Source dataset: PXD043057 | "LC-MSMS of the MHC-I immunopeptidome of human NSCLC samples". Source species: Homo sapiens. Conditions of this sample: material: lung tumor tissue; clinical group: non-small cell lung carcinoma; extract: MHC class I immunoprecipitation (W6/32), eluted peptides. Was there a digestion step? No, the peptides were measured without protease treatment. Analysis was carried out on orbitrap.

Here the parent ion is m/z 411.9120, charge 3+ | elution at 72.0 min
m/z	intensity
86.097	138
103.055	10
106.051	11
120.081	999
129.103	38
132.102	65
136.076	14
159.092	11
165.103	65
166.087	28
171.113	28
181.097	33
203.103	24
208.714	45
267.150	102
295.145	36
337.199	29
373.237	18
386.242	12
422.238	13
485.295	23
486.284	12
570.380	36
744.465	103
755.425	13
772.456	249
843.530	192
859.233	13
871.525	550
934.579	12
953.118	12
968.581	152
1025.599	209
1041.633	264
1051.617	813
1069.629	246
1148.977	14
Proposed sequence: RRFVNVVPTF-[Amidated]
Posterior probability: 0.99
Alternative assignments: none
Modifications: amidation on the C-terminus | Chemical formula: C58H92N18O12 | Theoretical neutral mass: 1232.7142 Da | Precursor error: -0.0 ppm | Bond coverage: 5 of 9 | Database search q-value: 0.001 | From protein: Ubiquitin-like FUBI-ribosomal protein eS30 fusion protein (FAU, P62861) | Location: 114-123 | Species: Homo sapiens | Observed mass: 1232.714 Da
Labelled peaks: F immonium (120.081) | y1 (165.103) | b5++ (337.199) | a6 (744.465) | b6-NH3 (755.425) | b6 (772.456) | a7 (843.530) | b7 (871.525) | b8 (968.581) | a9 (1041.633) | b9-H2O (1051.617) | b9 (1069.629)